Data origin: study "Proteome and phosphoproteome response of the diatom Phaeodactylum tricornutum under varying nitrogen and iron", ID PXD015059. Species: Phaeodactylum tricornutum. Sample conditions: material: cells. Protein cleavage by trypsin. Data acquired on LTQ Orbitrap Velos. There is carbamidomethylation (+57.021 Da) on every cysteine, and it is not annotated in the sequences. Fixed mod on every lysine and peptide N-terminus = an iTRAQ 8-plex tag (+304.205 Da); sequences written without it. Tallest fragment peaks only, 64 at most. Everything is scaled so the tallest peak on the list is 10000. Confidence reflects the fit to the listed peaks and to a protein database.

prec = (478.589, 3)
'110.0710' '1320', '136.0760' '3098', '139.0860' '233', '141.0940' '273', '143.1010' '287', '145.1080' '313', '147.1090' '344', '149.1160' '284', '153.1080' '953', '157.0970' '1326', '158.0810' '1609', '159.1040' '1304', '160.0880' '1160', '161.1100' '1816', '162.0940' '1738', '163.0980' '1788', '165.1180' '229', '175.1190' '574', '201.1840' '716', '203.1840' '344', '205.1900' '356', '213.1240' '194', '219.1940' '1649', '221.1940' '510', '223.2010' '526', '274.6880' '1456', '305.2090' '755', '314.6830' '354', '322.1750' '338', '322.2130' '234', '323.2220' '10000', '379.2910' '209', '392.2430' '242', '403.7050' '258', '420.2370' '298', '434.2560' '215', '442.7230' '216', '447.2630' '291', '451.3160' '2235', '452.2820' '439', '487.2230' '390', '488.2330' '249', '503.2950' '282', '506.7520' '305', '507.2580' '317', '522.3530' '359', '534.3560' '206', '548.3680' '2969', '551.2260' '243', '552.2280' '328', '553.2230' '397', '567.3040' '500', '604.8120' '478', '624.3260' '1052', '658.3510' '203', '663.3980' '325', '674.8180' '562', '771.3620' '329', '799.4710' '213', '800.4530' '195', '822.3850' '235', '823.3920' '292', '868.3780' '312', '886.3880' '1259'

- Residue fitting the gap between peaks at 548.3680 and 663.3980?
  For a gap of 115.0300, the match is aspartate (D), with residue mass 115.0269.

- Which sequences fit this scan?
  1. FDGM[+15.9949]DPK | 0.99

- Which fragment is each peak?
  274.6880	y2(2+)
305.2090	intact tag
451.3160	y1
452.2820	b1
548.3680	y2
567.3040	b2
624.3260	b3
663.3980	y3
771.3620	b4
822.3850	b5-CH4SO
868.3780	b5-H2O
886.3880	b5